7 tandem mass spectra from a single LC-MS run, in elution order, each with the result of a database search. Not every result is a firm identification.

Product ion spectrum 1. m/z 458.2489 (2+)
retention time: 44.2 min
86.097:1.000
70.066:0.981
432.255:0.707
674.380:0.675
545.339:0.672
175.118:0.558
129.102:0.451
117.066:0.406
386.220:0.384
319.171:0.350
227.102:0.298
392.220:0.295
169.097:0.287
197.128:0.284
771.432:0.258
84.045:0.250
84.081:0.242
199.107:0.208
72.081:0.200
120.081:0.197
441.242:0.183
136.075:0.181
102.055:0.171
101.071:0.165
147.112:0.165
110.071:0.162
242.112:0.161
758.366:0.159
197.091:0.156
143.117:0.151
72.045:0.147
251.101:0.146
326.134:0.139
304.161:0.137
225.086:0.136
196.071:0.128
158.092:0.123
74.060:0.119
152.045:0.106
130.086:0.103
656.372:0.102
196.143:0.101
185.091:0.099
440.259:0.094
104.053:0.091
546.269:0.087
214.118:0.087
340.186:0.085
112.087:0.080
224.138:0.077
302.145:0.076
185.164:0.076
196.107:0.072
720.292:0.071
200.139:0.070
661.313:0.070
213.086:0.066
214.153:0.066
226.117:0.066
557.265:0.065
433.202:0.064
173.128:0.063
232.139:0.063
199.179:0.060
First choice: (cam)-SPEIISGR (85%)
Chemical formula: C38H66N12O14; Backbone bonds with an ion: 7 of 7; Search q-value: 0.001; Protein match: Mitochondrial pyruvate carrier 1 (Mpc1, P63030)
What each peak is: 70.066 -> immonium P, 84.045 -> immonium E-H2O, 86.097 -> immonium L/I, 102.055 -> immonium E, 112.087 -> immonium R-NH3, 117.066 -> a1, 158.092 -> y1-NH3, 175.118 -> y1, 199.107 -> internal-PE-CO, 214.118 -> a2, 227.102 -> internal-PE, 232.139 -> y2, 242.112 -> b2, 302.145 -> y3-NH3, 319.171 -> y3, 340.186 -> internal-PEI, 386.220 -> y7(2+), 432.255 -> y4, 545.339 -> y5, 656.372 -> y6-H2O, 674.380 -> y6, 771.432 -> y7

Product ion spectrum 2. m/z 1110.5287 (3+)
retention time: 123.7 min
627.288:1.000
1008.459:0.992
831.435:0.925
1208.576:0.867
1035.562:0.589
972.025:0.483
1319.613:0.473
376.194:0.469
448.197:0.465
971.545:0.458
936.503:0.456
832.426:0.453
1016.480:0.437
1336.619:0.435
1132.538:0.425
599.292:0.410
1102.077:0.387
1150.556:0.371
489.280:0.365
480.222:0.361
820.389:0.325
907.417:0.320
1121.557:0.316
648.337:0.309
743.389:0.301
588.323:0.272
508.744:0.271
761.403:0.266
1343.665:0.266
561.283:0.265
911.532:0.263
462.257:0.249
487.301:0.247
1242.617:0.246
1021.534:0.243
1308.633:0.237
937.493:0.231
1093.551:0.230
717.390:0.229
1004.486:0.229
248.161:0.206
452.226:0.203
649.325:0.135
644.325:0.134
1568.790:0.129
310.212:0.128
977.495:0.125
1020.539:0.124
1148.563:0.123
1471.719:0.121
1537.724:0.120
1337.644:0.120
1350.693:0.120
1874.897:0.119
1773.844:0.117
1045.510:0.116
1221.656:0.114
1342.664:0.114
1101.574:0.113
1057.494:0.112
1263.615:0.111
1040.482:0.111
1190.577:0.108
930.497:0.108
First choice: FYHITVSSSQPNSSNDNIQSITSGDWDVTK picked at isotope +2 (75%)
What each peak is: 248.161 -> y2, 448.197 -> b3, 462.257 -> y4, 561.283 -> b4, 644.325 -> b5-H2O, 648.337 -> y5, 743.389 -> b6-H2O, 761.403 -> b6, 820.389 -> y7, 907.417 -> y8, 1004.486 -> b9-H2O, 1008.459 -> y9, 1121.557 -> y10, 1132.538 -> b10-H2O, 1150.556 -> b10, 1190.577 -> y11-H2O, 1208.576 -> y11, 1319.613 -> y12-NH3, 1336.619 -> y12, 1343.665 -> b12-H2O

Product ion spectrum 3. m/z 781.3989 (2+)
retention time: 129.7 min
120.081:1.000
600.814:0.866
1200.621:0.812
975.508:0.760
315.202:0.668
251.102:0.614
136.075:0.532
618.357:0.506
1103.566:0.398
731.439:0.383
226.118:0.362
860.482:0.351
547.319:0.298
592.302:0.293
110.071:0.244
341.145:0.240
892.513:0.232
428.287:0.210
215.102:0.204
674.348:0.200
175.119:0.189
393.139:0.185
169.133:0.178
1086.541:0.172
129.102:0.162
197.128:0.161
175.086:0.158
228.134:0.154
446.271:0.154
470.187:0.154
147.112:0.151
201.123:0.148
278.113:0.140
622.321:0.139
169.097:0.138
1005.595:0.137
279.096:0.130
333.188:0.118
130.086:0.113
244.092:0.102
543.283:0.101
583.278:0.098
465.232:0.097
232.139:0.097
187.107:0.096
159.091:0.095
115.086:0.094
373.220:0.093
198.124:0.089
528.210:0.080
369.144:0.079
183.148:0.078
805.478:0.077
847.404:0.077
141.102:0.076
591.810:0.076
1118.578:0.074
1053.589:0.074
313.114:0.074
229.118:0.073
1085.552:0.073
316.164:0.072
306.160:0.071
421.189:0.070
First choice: VDFPQDQ(deam)LATLTGR (99%)
Chemical formula: C68H108N18O24; Backbone bonds with an ion: 12 of 13; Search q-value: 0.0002; Protein match: Malate dehydrogenase, mitochondrial (Mdh2, P08249)
What each peak is: 120.081 -> immonium F, 175.119 -> y1, 187.107 -> a2, 198.124 -> internal-PQ-CO, 215.102 -> b2, 226.118 -> internal-PQ, 232.139 -> y2, 244.092 -> internal-QD, 316.164 -> y3-NH3, 333.188 -> y3, 341.145 -> internal-PQD, 446.271 -> y4, 470.187 -> internal-PQDQ(deam), 543.283 -> y10-H2O(2+), 547.319 -> y5, 591.810 -> y11-H2O(2+), 592.302 -> y11-NH3(2+), 600.814 -> y11(2+), 618.357 -> y6, 674.348 -> y12(2+), 731.439 -> y7, 860.482 -> y8, 975.508 -> y9, 1085.552 -> y10-H2O, 1086.541 -> y10-NH3, 1103.566 -> y10, 1200.621 -> y11

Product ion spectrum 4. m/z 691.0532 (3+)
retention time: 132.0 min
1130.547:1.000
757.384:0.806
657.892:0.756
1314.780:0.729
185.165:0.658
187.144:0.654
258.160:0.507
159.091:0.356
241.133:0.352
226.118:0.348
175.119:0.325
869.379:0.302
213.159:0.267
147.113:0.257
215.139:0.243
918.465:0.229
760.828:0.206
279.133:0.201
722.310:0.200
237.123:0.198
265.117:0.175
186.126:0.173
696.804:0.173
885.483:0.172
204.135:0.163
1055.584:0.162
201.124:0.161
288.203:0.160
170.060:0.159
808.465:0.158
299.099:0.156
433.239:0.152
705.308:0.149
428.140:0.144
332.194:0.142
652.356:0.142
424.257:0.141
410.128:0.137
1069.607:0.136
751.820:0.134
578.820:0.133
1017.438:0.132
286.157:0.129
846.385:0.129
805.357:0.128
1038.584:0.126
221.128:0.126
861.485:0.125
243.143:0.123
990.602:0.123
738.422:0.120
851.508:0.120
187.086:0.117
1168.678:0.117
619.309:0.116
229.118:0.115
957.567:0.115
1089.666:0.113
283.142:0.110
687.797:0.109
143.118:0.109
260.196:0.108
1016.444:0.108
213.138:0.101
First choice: VLEDNSVPQVK(cam)DIIFAVK (25%) or VLEDNSVPQVKDIIFAVK(cam) (10%)
What each peak is under the best match: 147.113 -> y1, 185.165 -> a2, 213.159 -> b2, 332.194 -> internal-IFA, 424.257 -> internal-VPQV, 657.892 -> y11(2+), 990.602 -> y8, 1089.666 -> y9, 1314.780 -> y11

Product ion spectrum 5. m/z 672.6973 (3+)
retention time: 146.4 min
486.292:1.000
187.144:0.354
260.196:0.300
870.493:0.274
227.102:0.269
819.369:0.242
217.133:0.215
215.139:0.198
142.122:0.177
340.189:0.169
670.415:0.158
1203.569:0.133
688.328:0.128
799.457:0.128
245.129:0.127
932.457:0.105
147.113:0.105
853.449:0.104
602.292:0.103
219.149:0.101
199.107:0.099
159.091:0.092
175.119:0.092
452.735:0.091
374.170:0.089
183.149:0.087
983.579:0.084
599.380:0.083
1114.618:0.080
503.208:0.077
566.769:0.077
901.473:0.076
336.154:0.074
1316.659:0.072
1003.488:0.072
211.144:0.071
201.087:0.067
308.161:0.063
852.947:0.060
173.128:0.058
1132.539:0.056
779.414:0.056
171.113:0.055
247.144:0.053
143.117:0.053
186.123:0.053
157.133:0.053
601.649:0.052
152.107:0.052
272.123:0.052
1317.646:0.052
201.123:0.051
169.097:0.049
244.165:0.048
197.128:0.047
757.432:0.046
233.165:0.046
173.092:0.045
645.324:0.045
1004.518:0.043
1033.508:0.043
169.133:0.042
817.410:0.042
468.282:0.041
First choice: ITPFEEK(cam)MIAEAIPELK (35%) or ITPFE(cam)EKMIAEAIPELK (30%) or ITPFEE(cam)KMIAEAIPELK (5%)
What each peak is under the best match: 147.113 -> y1, 171.113 -> internal-TP-CO, 173.092 -> internal-AE-CO, 183.149 -> internal-IP-CO, 187.144 -> a2, 197.128 -> b2-H2O, 199.107 -> internal-TP, 201.087 -> internal-AE, 211.144 -> internal-IP, 215.139 -> b2, 217.133 -> internal-PF-CO, 227.102 -> internal-PE, 245.129 -> internal-PF, 260.196 -> y2, 272.123 -> internal-AEA, 340.189 -> internal-IPE, 374.170 -> internal-PFE, 468.282 -> y4-H2O, 486.292 -> y4, 599.380 -> y5, 670.415 -> y6, 688.328 -> internal-PFEEK(cam), 779.414 -> y13(2+), 799.457 -> y7, 819.369 -> internal-PFEEK(cam)M, 852.947 -> y14(2+), 853.449 -> y14(2+) iso1, 870.493 -> y8, 901.473 -> y15(2+), 983.579 -> y9, 1033.508 -> b8, 1114.618 -> y10

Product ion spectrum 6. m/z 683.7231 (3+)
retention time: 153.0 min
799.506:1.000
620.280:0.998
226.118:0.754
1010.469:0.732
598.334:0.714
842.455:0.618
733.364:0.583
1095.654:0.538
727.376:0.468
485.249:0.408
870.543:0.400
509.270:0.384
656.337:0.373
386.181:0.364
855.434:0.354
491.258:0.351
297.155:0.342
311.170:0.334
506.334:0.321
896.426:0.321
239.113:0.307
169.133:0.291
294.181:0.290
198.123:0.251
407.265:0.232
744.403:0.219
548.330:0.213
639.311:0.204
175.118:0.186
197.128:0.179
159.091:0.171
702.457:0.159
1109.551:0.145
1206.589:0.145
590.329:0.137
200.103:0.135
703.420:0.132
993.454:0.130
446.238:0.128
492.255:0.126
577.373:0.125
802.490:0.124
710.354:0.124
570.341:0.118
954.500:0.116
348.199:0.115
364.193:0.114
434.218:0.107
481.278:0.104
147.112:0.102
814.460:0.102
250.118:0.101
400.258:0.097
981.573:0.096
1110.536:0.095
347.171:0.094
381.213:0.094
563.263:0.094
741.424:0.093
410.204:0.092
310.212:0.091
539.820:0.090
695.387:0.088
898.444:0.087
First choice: (cam)-APPSVFAQVPQAPPVLVFK (70%)
What each peak is: 147.112 -> y1, 197.128 -> y3(2+), 198.123 -> a2, 226.118 -> b2, 294.181 -> y2, 297.155 -> internal-PQA, 310.212 -> internal-PVL, 347.171 -> internal-FAQ, 381.213 -> internal-PPSV, 400.258 -> y7(2+), 407.265 -> internal-PPVL, 410.204 -> b4, 446.238 -> internal-VFAQ, 481.278 -> a5, 491.258 -> b5-H2O, 506.334 -> y4, 509.270 -> b5, 539.820 -> y10-NH3(2+), 548.330 -> y10(2+), 590.329 -> internal-PQAPPV, 656.337 -> b6, 702.457 -> y6, 727.376 -> b7, 799.506 -> y7, 855.434 -> b8, 870.543 -> y8, 954.500 -> b9, 981.573 -> y9-NH3, 1095.654 -> y10

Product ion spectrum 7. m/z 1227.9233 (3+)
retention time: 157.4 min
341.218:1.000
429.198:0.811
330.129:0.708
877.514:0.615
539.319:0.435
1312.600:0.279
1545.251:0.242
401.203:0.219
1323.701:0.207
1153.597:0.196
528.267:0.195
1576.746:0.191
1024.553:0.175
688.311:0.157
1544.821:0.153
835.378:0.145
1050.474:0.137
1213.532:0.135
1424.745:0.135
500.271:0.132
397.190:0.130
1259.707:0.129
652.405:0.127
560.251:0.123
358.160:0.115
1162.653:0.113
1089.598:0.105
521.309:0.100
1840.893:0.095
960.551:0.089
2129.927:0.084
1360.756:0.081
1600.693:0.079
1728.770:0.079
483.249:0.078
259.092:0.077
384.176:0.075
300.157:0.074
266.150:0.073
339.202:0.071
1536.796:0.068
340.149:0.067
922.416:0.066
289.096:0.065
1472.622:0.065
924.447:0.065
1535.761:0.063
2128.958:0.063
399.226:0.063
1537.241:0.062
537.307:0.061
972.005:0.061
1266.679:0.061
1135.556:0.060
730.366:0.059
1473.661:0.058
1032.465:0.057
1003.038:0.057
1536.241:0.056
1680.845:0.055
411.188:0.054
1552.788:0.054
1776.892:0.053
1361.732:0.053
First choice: AEEVVPPAMYQFSQYVC(cam)QQTGLEM(ox)PQLPTPPK picked at isotope +2 (98%)
Chemical formula: C164H251N39O51S3; Backbone bonds with an ion: 16 of 31; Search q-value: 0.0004; Protein match: MICOS complex subunit MIC13 (Micos13, Q8R404)
What each peak is: 259.092 -> internal-EE, 266.150 -> internal-PPA, 289.096 -> internal-C(cam)Q, 300.157 -> internal-GLE, 330.129 -> b3, 339.202 -> internal-PQL, 340.149 -> internal-EEV-H2O, 341.218 -> y3, 358.160 -> internal-EEV, 397.190 -> internal-PPAM, 401.203 -> a4, 411.188 -> b4-H2O, 429.198 -> b4, 500.271 -> a5, 521.309 -> y5-H2O, 528.267 -> b5, 537.307 -> internal-PQLPT, 539.319 -> y5, 560.251 -> internal-PPAMY, 652.405 -> y6, 688.311 -> internal-PPAMYQ, 877.514 -> y8, 924.447 -> b9, 960.551 -> y9-CH4SO, 1024.553 -> y9, 1089.598 -> y10-CH4SO, 1153.597 -> y10, 1259.707 -> y12-CH4SO, 1266.679 -> y11, 1323.701 -> y12, 1360.756 -> y13-CH4SO, 1424.745 -> y13, 1535.761 -> y14-NH3, 1552.788 -> y14, 1576.746 -> y27(2+), 1680.845 -> y15, 1776.892 -> y16-CH4SO, 1840.893 -> y16

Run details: Sample species: Mus musculus. Recorded for this sample: genotype: wild type. The proteins underwent trypsin digestion. The spectra come from Q Exactive Plus, and fragmentation was by HCD.